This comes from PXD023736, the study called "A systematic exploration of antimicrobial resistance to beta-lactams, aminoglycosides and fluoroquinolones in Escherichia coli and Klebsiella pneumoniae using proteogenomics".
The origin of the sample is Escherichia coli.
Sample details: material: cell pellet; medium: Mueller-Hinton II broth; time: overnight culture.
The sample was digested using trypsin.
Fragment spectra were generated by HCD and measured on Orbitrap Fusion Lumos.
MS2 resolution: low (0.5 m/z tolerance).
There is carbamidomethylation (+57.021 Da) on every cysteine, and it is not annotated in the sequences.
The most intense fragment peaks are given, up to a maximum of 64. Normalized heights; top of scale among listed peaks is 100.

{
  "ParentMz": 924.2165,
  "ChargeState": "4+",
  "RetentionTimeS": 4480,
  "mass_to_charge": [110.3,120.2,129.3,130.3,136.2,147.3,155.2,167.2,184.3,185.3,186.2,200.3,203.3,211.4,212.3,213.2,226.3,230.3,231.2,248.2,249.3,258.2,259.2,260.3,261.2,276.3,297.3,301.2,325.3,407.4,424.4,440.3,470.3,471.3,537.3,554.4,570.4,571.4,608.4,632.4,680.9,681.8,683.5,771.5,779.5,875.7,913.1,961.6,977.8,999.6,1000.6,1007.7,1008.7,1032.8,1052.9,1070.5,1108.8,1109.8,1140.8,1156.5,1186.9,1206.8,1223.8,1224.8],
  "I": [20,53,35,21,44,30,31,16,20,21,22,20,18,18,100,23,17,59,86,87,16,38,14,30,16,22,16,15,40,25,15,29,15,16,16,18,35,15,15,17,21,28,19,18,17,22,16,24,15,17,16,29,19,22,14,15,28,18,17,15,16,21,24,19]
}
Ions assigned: {"147.3": "y1 +K", "260.3": "y2 +I", "407.4": "y3 +F", "570.4": "y4 +Y", "683.5": "y5 +L", "1007.7": "y8 +PNI", "1108.8": "y9 +T", "1223.8": "y10 +D", "276.3": "b2 +QF", "129.3": "y1-H2O", "1206.8": "y10-NH3", "258.2": "b2-H2O", "470.3": "b4-NH3", "248.2": "a2", "110.3": "immonium H", "120.2": "immonium F", "136.2": "immonium Y", "571.4": "y4 M+1", "1008.7": "y8 M+1", "1109.8": "y9 M+1", "1224.8": "y10 M+1"}
ID: QFPNIDNAYMELGTNRADAVLHDTPNILYFIK
Match confidence: fairly confident
Mods: none
Mass error: +1.9 ppm
Cleavages seen: 9 of 31
Protein's organism: Escherichia coli
Observed mass: 3692.837 Da
Order taken from the database: Q1-F2, P3-H22, P25-I27